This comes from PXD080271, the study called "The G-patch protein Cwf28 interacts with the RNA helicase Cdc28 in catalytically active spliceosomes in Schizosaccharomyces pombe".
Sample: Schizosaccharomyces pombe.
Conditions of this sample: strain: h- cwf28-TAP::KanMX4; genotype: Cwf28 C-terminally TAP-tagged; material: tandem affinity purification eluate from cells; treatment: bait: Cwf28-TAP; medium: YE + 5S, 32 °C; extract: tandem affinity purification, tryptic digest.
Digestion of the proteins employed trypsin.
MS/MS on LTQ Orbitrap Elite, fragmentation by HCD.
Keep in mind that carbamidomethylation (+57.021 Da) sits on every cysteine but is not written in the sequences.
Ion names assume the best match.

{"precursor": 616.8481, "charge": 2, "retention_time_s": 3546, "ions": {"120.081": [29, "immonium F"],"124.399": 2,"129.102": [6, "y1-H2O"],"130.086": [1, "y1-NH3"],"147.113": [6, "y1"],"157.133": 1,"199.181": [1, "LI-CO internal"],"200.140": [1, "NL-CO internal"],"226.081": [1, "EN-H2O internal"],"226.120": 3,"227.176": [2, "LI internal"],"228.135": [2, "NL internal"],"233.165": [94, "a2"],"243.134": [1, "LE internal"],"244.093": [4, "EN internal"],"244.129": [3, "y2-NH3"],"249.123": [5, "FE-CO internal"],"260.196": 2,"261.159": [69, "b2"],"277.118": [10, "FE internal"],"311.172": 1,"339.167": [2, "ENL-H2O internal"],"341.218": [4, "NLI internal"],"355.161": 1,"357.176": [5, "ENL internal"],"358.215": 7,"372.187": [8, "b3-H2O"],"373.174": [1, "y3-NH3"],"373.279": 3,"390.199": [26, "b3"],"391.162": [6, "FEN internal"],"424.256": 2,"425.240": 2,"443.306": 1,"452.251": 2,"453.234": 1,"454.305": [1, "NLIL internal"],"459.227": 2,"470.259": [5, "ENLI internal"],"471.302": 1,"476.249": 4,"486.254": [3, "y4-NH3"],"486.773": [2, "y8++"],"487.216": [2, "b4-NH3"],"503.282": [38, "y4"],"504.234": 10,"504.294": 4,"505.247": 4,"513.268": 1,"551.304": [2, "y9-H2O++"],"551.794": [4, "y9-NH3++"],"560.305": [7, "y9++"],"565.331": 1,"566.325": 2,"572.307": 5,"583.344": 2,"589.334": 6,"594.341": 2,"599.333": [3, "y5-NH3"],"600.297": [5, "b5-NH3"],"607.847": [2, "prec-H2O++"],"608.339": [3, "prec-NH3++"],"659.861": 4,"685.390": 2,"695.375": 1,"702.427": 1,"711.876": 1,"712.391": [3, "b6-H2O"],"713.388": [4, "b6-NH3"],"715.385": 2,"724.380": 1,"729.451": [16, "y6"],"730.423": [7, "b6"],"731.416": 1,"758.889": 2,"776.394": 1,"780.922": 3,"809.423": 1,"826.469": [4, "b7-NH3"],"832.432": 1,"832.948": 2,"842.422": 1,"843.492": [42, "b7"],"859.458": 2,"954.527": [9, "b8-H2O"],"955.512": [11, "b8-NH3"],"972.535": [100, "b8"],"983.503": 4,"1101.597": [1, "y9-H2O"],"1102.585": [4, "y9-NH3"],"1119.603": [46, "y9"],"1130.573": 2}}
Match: IFENLILENK 0.99
Modifications: none; Molecular formula: C57H93N13O17; Calculated mass: 1231.6812 Da; Intensity explained: 85%; Protein match: Uncharacterized J domain-containing protein C4H3.01 (SPAC4H3.01, Q10209); Organism: Schizosaccharomyces pombe